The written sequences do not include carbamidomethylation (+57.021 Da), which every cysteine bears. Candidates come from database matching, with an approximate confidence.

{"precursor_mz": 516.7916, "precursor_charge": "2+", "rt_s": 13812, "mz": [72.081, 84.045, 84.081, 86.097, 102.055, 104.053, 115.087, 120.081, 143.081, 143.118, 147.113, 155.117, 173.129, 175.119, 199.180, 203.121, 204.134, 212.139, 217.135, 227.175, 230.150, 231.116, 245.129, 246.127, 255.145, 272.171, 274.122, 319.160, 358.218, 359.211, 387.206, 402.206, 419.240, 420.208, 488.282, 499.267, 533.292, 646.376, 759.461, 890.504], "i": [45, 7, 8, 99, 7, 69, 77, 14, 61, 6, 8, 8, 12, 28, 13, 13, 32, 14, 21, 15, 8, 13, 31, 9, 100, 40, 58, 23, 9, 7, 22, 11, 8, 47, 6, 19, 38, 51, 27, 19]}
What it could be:
* [+43.0058]-VMILITDGK (prob. 99%)
Molecular formula: C45H81N11O14S; Monoisotopic mass: 1031.5685 Da; Mass error: +0.1 ppm; Intensity explained: 72%; Source protein: Collagen alpha-1(XII) chain (COL12A1, Q99715); Organism: Homo sapiens
Assigned peaks: y1 at 147.113, y2 at 204.134, y3 at 319.160, y4 at 420.208, y5 at 533.292, y6 at 646.376, y7 at 759.461, y8 at 890.504, b1 at 143.081, b2 at 274.122, b3 at 387.206, a1 at 115.087, a2 at 246.127, a3 at 359.211, int(IL-CO) at 199.180, int(MI-CO) at 217.135, int(IL) at 227.175, int(MI) at 245.129, int(MIL) at 358.218, Imm-V at 72.081, Imm-K-NH3 at 84.081, Imm-L/I at 86.097, Imm-M at 104.053

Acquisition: Sample origin: Homo sapiens. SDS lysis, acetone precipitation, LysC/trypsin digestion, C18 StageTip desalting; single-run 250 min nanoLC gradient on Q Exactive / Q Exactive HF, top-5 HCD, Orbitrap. Recorded for this sample: material: high-grade serous ovarian tumour tissue; clinical group: high-grade serous ovarian cancer. Digested with trypsin. Acquired with HCD fragmentation.